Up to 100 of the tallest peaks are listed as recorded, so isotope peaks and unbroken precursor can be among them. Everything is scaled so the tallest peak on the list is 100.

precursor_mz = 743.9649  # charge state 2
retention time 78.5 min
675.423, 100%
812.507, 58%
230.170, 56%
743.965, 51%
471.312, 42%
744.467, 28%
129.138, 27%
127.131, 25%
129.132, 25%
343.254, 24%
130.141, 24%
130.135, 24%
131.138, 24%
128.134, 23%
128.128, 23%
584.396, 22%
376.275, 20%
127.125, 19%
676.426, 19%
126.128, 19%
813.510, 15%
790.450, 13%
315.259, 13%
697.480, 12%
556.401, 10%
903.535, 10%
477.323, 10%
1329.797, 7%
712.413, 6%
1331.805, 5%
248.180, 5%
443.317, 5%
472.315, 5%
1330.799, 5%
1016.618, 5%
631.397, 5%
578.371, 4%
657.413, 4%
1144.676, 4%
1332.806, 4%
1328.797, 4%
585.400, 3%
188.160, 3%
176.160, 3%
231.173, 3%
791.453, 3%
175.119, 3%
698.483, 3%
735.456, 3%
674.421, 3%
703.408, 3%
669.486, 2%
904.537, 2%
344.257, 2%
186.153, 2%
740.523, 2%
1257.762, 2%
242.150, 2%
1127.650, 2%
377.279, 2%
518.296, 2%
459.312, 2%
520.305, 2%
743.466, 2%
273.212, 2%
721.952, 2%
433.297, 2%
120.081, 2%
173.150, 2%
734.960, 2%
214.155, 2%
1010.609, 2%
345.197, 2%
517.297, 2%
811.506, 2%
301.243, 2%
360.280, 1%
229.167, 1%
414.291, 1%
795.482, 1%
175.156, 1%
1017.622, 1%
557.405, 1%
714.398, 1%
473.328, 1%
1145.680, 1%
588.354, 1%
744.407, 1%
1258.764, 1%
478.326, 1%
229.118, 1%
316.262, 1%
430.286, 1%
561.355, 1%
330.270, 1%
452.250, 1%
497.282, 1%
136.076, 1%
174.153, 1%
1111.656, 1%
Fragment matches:
376.275,y1+
477.323,y2+
578.371,y3+
675.423,y4+
790.450,y5+
903.535,y6+
1016.618,y7+
1144.676,y8+
343.254,b1+
471.312,b2+
584.396,b3+
697.480,b4+
812.507,b5+
1010.609,b7+
1111.656,b8+
459.312,y2-H2O+
657.413,y4-H2O+
1127.650,y8-NH3+
795.482,b5-NH3+
315.259,a1+
443.317,a2+
556.401,a3+
669.486,a4+
734.960,prec-H2O++
735.456,prec-NH3++
743.965,prec++
214.155,QI-CO internal
229.118,ID internal
242.150,QI internal
230.170,whole tag
126.128,tag reporter
127.125,tag reporter
127.131,tag reporter
128.128,tag reporter
128.134,tag reporter
129.132,tag reporter
129.138,tag reporter
130.135,tag reporter
130.141,tag reporter
131.138,tag reporter
231.173,whole tag iso1
316.262,a1+ iso1
344.257,b1+ iso1
377.279,y1+ iso1
472.315,b2+ iso1
478.326,y2+ iso1
557.405,a3+ iso1
585.400,b3+ iso1
676.426,y4+ iso1
698.483,b4+ iso1
744.467,prec++ iso1
791.453,y5+ iso1
813.510,b5+ iso1
904.537,y6+ iso1
1017.622,y7+ iso1
1145.680,y8+ iso1
Top candidate: (+229.16)-LQIIDPTTK(+229.16) - 99%
Modified residues: a TMT 6/10/11-plex tag on the N-terminus and a TMT 6/10/11-plex tag on K9
Elemental formula: C62[13C]8H121N13[15N]2O19
Calculated monoisotopic mass: 1485.9172 Da
Explained intensity: 89%
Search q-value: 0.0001
Source protein: Eukaryotic translation initiation factor 4G1, isoform B (eIF4G1, A8DZ29)
Residues: 479-487
Neutral mass: 1485.915 Da
Residues the ladder does not order: none

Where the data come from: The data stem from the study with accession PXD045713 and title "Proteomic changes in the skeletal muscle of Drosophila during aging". Sample source (organism): Drosophila melanogaster. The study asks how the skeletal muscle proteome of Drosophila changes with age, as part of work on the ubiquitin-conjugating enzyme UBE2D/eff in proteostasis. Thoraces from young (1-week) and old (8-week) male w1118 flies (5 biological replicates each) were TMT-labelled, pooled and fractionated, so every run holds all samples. The protease here was trypsin. Spectra were acquired by HCD fragmentation; the instrument was Orbitrap Fusion.